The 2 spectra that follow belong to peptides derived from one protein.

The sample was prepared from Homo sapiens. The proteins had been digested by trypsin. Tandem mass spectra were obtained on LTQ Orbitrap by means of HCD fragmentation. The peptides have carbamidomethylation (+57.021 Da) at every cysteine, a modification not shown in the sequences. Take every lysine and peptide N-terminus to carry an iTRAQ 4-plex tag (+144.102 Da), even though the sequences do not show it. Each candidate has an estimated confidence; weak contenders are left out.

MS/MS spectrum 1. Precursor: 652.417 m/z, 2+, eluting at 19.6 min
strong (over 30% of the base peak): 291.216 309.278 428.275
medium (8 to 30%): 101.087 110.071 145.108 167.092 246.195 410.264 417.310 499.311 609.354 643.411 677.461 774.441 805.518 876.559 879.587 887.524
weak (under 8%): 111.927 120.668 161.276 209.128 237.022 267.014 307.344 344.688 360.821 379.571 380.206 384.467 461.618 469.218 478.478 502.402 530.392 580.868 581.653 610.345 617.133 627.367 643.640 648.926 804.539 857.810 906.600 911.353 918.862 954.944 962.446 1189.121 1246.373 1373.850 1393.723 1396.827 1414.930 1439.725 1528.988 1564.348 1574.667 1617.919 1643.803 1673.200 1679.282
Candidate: KIFQAHK (0.99)
Assigned peaks: {"291.216": "y1+", "428.275": "y2+", "499.311": "y3+", "774.441": "y5+", "110.071": "H immonium", "805.518": "b4+", "643.411": "precursor-H2O++", "410.264": "y2-H2O+", "145.108": "whole tag", "876.559": "b5+", "417.310": "b1+", "887.524": "y6+", "677.461": "b3+", "530.392": "b2+", "610.345": "y4-NH3+", "627.367": "y4+", "502.402": "a2+"}

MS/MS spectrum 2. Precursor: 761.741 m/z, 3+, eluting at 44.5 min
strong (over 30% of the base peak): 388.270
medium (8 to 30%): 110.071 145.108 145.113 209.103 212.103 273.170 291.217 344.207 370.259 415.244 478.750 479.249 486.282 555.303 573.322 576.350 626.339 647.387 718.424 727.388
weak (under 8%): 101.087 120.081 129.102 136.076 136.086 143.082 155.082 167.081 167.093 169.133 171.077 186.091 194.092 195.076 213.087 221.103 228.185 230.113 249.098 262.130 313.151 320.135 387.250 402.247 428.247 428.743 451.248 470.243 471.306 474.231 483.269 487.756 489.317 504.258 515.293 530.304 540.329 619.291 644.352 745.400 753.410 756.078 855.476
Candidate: QAAASATQTIAAAQHAASTPK (0.99)
Assigned peaks: {"388.270": "y2+", "291.217": "y1+", "486.282": "b4+", "647.387": "y5+", "415.244": "b3+", "718.424": "y6+", "626.339": "b6-H2O+", "555.303": "b5-H2O+", "110.071": "H immonium", "576.350": "y4+", "273.170": "b1+", "370.259": "y2-H2O+", "209.103": "internal HA", "727.388": "b7-H2O+", "344.207": "b2+", "212.103": "internal TQ-H2O", "745.400": "b7+", "644.352": "b6+", "428.247": "y7++", "489.317": "y3+", "756.078": "precursor-NH3+++", "471.306": "y3-H2O+", "143.082": "internal AA", "230.113": "internal TQ", "483.269": "y8-H2O++", "387.250": "a3+"}

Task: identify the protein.
Talin-1 (TLN1, Q9Y490).